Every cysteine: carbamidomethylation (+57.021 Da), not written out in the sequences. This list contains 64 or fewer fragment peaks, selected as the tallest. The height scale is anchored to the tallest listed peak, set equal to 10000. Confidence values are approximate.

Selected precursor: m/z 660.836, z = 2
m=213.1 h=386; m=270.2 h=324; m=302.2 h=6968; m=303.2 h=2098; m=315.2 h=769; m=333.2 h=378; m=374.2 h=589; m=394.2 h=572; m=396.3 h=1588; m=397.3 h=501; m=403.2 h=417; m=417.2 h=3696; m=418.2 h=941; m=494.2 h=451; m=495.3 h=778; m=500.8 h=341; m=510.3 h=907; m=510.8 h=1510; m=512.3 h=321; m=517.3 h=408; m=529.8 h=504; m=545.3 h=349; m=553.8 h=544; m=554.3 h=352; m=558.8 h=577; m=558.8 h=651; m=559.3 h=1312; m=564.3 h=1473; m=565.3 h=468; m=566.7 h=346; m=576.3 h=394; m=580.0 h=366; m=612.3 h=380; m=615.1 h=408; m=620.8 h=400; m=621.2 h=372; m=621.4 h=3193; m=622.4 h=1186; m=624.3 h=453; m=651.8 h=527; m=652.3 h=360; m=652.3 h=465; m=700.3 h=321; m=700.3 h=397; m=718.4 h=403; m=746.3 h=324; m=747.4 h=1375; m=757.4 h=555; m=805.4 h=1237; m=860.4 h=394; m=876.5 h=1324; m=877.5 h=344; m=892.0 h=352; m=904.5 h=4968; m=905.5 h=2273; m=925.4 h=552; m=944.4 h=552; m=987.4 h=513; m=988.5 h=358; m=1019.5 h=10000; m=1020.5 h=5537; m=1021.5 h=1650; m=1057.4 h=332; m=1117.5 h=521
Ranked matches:
#1 RPAAPAGPSVDPW (very high)
Matched intensity: 66% | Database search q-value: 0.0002 | Taxon: Homo sapiens | Measured neutral mass: 1319.657 Da | Residues whose order the peaks leave open: R1-A4, P5-A6, P12-W13
Interpreted peaks:
m=213.1 h=386 (n/a); m=270.2 h=324 (n/a); m=302.2 h=6968 (y_2); m=303.2 h=2098 (n/a); m=315.2 h=769 (n/a); m=333.2 h=378 (n/a); m=374.2 h=589 (n/a); m=394.2 h=572 (n/a); m=396.3 h=1588 (b_4); m=397.3 h=501 (b_4 iso1); m=403.2 h=417 (n/a); m=417.2 h=3696 (y_3); m=418.2 h=941 (y_3 iso1); m=494.2 h=451 (n/a); m=495.3 h=778 (n/a); m=500.8 h=341 (n/a); m=510.3 h=907 (b_11^2+); m=510.8 h=1510 (n/a); m=512.3 h=321 (n/a); m=517.3 h=408 (n/a); m=529.8 h=504 (n/a); m=545.3 h=349 (n/a); m=553.8 h=544 (n/a); m=554.3 h=352 (n/a); m=558.8 h=577 (n/a); m=558.8 h=651 (n/a); m=559.3 h=1312 (n/a); m=564.3 h=1473 (b_6); m=565.3 h=468 (b_6 iso1); m=566.7 h=346 (n/a); m=576.3 h=394 (n/a); m=580.0 h=366 (n/a); m=612.3 h=380 (n/a); m=615.1 h=408 (n/a); m=620.8 h=400 (n/a); m=621.2 h=372 (n/a); m=621.4 h=3193 (b_7); m=622.4 h=1186 (b_7 iso1); m=624.3 h=453 (n/a); m=651.8 h=527 (p-H2O^2+); m=652.3 h=360 (n/a); m=652.3 h=465 (n/a); m=700.3 h=321 (n/a); m=700.3 h=397 (n/a); m=718.4 h=403 (b_8); m=746.3 h=324 (n/a); m=747.4 h=1375 (n/a); m=757.4 h=555 (y_7); m=805.4 h=1237 (b_9); m=860.4 h=394 (n/a); m=876.5 h=1324 (a_10); m=877.5 h=344 (n/a); m=892.0 h=352 (n/a); m=904.5 h=4968 (b_10); m=905.5 h=2273 (b_10 iso1); m=925.4 h=552 (y_9); m=944.4 h=552 (n/a); m=987.4 h=513 (n/a); m=988.5 h=358 (n/a); m=1019.5 h=10000 (b_11); m=1020.5 h=5537 (b_11 iso1); m=1021.5 h=1650 (n/a); m=1057.4 h=332 (n/a); m=1117.5 h=521 (n/a)

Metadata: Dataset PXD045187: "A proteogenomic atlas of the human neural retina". The sample was taken from Homo sapiens. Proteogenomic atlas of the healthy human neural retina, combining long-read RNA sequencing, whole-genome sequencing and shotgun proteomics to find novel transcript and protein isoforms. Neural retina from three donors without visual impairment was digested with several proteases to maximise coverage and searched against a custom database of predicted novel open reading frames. Sample conditions: material: neural retina; clinical group: healthy (no visual impairment). Protein digestion was performed with chymotrypsin. The instrument used was timsTOF Pro 2. Fragment m/z values are accurate only to about 0.5.